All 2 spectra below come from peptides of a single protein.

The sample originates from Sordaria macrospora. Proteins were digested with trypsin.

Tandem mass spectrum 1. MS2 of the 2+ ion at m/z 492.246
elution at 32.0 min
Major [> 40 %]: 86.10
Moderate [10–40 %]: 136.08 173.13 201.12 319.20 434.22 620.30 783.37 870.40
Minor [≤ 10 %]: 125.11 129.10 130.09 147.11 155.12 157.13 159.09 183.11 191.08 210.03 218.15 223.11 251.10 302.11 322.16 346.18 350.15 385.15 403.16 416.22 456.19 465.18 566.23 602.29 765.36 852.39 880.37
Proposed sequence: LSYWDTAK
Confidence: 0.99
Also possible: none in contention
Peak identities: 147.11 [y1+], 218.15 [y2+], 319.20 [y3+], 434.22 [y4+], 620.30 [y5+], 783.37 [y6+], 870.40 [y7+], 201.12 [b2+], 129.10 [y1-H2O+], 130.09 [y1-NH3+], 416.22 [y4-H2O+], 602.29 [y5-H2O+], 765.36 [y6-H2O+], 852.39 [y7-H2O+], 183.11 [b2-H2O+], 346.18 [b3-H2O+], 173.13 [a2+], 223.11 [internal SY-CO], 251.10 [internal SY], 302.11 [internal WD], 322.16 [internal YW-CO], 350.15 [internal YW], 385.15 [internal WDT-H2O], 403.16 [internal WDT], 465.18 [internal YWD], 86.10 [immonium L/I], 136.08 [immonium Y], 159.09 [immonium W]

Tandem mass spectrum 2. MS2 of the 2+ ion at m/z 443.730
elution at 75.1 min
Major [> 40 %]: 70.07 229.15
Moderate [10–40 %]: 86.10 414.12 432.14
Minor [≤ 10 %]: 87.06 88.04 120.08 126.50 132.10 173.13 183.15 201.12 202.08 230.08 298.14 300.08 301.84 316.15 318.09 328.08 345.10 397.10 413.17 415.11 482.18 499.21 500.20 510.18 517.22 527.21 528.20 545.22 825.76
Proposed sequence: NDDSILPL
Confidence: 0.99
Also possible: none in contention
Peak identities: 132.10 [y1+], 229.15 [y2+], 230.08 [b2+], 345.10 [b3+], 432.14 [b4+], 545.22 [b5+], 328.08 [b3-NH3+], 414.12 [b4-H2O+], 415.11 [b4-NH3+], 527.21 [b5-H2O+], 87.06 [a1+], 202.08 [a2+], 517.22 [a5+], 173.13 [internal SI-CO], 201.12 [internal SI], 298.14 [internal DSI-H2O], 300.08 [internal DDS-H2O], 316.15 [internal DSI], 318.09 [internal DDS], 70.07 [immonium P], 86.10 [immonium L/I], 88.04 [immonium D]

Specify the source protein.
Beta-glucosidase cel3A (SMACR_05638, A0A8S8ZIP8).

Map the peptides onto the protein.
NDDSILPL (360-367), LSYWDTAK (698-705).

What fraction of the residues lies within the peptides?
That is 16 of 734 residues, so 2%.